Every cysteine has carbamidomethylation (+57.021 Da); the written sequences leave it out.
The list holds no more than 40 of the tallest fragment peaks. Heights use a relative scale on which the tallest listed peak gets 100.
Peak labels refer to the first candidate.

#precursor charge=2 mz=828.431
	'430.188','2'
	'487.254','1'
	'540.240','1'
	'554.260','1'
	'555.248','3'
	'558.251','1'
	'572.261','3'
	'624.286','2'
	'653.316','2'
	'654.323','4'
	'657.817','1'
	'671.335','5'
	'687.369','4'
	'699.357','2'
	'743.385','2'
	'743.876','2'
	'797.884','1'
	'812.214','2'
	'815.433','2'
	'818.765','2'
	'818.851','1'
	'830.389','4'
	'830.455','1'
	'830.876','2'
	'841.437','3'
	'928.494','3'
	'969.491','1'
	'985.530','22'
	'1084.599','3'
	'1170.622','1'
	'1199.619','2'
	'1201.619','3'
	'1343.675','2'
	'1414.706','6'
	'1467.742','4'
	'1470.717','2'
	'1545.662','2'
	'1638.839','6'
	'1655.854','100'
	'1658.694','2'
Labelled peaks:
ion	m/z
y5	487.254
b6-H2O	554.260
b6-NH3	555.248
b6	572.261
b7-H2O	653.316
b7	671.335
y6	687.369
y13-NH3++	699.357
y14++	743.385
y7	815.433
b9	841.437
y8	928.494
b10	969.491
y9	985.530
y10	1084.599
y11	1199.619
y13	1414.706
y14-H2O	1467.742
parent	1655.854
Suggested sequence: GIATNDVGIQK[Lactyl]DGAPK - 75%

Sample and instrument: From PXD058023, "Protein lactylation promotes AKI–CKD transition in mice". Material from Mus musculus was analysed. Conditions of this sample: material: kidney. Proteins were cut into peptides with trypsin. The mass spectrometer was timsTOF Pro. Note that fragments of known charge are reported as if singly charged.